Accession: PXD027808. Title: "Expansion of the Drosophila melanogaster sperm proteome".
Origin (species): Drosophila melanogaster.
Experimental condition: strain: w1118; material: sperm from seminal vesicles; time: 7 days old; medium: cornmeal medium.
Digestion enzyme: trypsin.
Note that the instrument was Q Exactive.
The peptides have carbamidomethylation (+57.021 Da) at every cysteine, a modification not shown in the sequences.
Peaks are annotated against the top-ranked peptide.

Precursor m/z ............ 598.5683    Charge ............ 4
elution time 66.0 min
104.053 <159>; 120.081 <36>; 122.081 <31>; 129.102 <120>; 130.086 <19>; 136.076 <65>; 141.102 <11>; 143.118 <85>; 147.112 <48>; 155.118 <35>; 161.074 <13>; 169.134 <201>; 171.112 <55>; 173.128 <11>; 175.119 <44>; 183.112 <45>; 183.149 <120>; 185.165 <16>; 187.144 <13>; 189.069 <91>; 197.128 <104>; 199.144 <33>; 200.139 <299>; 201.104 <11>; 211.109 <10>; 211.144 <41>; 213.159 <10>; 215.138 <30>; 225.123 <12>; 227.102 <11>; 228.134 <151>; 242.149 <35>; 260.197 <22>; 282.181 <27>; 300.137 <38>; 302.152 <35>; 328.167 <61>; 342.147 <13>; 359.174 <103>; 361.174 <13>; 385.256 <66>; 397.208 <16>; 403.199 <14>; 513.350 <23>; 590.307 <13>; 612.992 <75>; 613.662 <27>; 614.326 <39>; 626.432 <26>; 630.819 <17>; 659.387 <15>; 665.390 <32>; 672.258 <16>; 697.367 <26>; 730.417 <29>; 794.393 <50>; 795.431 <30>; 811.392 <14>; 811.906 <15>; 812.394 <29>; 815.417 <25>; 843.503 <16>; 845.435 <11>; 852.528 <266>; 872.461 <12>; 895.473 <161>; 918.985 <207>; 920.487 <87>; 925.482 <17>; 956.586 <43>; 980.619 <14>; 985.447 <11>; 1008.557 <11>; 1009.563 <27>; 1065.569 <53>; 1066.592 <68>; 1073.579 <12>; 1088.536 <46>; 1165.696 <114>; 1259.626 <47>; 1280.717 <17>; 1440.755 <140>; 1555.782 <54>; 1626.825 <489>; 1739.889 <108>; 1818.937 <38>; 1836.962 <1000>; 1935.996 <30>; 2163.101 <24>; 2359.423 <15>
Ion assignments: 175.119 -> y1; 385.256 -> y3; 513.350 -> y4; 626.432 -> y5; 852.528 -> y7; 980.619 -> y8; 1165.696 -> y10; 1280.717 -> y11; 1440.755 -> y12; 1555.782 -> y13; 1626.825 -> y14; 1739.889 -> y15; 1836.962 -> y16; 918.985 -> y16++; 612.992 -> y16+++; 1935.996 -> y17; 228.134 -> b2; 359.174 -> b3; 1818.937 -> y16-H2O; 211.109 -> b2-NH3; 342.147 -> b3-NH3; 200.139 -> a2; 169.134 -> internal PV-CO; 183.149 -> internal PI-CO; 197.128 -> internal PV; 211.144 -> internal PI; 227.102 -> internal PE; 282.181 -> internal PIA; 328.167 -> internal MPV; 397.208 -> internal PIAD; 104.053 -> immonium M
Peptide call: NLMPVPIADCDGQKPEIKPIR - 99%
Formula: C104H175N29O31S2
Mass error: -0.4 ppm
Explained intensity: 67%
Backbone bonds with an ion: 16 of 20
Protein match: GH11706p (Dmel\CG14355, Q9VFM5)
Protein's organism: Drosophila melanogaster
Precursor neutral mass: 2390.244 Da
Order not shown by the fragments: N1-L2, G12-Q13, P15-E16, P19-I20